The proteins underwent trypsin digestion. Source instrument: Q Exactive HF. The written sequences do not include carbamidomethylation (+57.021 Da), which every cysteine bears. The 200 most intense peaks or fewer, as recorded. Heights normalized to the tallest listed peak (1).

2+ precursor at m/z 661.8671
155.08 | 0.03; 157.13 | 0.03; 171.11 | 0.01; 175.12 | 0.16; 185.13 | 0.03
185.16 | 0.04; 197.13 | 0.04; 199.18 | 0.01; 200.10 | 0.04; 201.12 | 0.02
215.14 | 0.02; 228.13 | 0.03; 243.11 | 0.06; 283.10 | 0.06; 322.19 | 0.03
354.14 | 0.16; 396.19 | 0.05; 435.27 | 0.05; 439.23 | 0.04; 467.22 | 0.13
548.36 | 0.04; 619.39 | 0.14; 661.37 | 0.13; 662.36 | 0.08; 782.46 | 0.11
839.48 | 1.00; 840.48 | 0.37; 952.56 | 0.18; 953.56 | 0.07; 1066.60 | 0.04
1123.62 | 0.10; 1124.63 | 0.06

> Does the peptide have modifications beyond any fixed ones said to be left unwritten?
No modification to report.

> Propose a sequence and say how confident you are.
- GAAGNIGYALLFR (confidence 99%)

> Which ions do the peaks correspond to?
int. AL-CO 157.13
int. IG 171.11
y1 175.12
int. AL 185.13
b3 200.10
int. NI 228.13
int. AGN 243.11
y2 322.19
b5-NH3 354.14
y3 435.27
b6-NH3 467.22
y4 548.36
y5 619.39
y6 782.46
y7 839.48
y7 M+1 840.48
y8 952.56
y8 M+1 953.56
y9 1066.60
y10 1123.62
y10 M+1 1124.63